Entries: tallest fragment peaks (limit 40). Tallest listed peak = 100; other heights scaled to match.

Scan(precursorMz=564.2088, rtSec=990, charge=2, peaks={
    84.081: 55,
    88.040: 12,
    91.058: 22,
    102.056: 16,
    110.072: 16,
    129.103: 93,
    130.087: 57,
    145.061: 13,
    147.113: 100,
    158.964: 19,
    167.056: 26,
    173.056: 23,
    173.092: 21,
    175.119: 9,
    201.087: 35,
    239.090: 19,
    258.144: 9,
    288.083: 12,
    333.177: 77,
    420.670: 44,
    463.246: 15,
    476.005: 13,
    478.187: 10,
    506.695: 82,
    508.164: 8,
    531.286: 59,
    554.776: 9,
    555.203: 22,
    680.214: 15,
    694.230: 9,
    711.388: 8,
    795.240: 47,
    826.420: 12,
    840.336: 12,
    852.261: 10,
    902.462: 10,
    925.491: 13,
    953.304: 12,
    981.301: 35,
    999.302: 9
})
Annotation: immonium K-NH3 (84.081); a1+ (88.040); immonium E (102.056); y1-H2O+ (129.103); y1-NH3+ (130.087); a2+ (145.061); y1+ (147.113); b2+ (173.056); y2-H2O+ (258.144); b3+ (288.083); y3+ (333.177); y7++ (420.670); y8++ (478.187); y9++ (506.695); internal DSC[+45.9877]R (508.164); prec-H2O++ (555.203); b6+ (680.214); b7+ (795.240); y7+ (840.336); b8+ (852.261); a9+ (953.304); b9+ (981.301)
Top candidate: DGDSC[+45.9877]RN[+0.9840]GEK (confidence 0.98)
Modifications: methylthio (MMTS) blocking on C5 and deamidation on N7
Formula: C40H66N14O20S2
Error: +1.0 ppm
Share of listed intensity explained: 70%
Backbone bonds with an ion: 7 of 9
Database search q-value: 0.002
From protein: PHD finger protein 3 (PHF3, Q92576)
Protein's organism: Homo sapiens
Measured neutral mass: 1126.403 Da

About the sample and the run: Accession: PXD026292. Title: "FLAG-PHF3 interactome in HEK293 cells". The biological material was derived from Homo sapiens. Sample conditions: strain: HEK293T; material: cells (anti-FLAG immunoprecipitate); time: 48 h after transfection. Enzyme used for proteolysis: trypsin. Precursors were fragmented using HCD; instrument: Q Exactive.